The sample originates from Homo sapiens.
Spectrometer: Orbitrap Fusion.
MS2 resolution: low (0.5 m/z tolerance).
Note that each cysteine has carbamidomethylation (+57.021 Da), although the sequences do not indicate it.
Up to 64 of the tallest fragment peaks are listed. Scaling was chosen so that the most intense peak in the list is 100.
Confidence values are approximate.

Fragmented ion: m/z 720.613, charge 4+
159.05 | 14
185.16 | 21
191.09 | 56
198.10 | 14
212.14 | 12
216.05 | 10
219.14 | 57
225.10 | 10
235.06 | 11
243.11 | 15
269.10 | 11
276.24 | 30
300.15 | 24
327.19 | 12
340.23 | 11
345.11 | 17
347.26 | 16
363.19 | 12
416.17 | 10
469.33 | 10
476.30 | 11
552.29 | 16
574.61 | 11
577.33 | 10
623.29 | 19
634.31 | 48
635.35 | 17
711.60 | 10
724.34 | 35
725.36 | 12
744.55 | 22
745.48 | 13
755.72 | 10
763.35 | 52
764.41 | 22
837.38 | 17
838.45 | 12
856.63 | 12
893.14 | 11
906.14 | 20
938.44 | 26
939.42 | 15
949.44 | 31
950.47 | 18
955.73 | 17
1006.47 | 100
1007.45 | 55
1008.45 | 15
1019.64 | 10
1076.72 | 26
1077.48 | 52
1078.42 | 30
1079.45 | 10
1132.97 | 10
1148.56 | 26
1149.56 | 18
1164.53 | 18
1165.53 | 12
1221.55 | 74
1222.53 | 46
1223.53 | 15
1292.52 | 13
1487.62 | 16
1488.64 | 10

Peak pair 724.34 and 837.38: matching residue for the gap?
Observed difference: 113.04. Matching residue: leucine or isoleucine (L/I). Residue mass: 113.08.

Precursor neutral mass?
Result 2878.423 Da; calc: (m/z − 1.00728) × 4.

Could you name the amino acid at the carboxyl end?
Arginine, written R.

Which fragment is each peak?
185.16,y_1
300.15,y_2
552.29,y_4
623.29,y_5
724.34,y_6
725.36,y_6 iso1
744.55,y_13^2
837.38,y_7
838.45,y_7 iso1
856.63,y_15^2
906.14,y_16^2 or b_18-H2O^2
938.44,y_8
939.42,y_8 iso1
955.73,y_17^2
1019.64,y_18^2
1076.72,y_19^2
1132.97,y_20^2
1148.56,y_10
1149.56,y_10 iso1
1164.53,b_23^2
1487.62,y_13
1488.64,y_13 iso1

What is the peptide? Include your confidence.
GSSGPTQINQVVSHPNQPLTITAHDDR[Label:13C(6)15N(4)]
Confidence: 99%
Alternatives: none close

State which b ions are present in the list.
b23.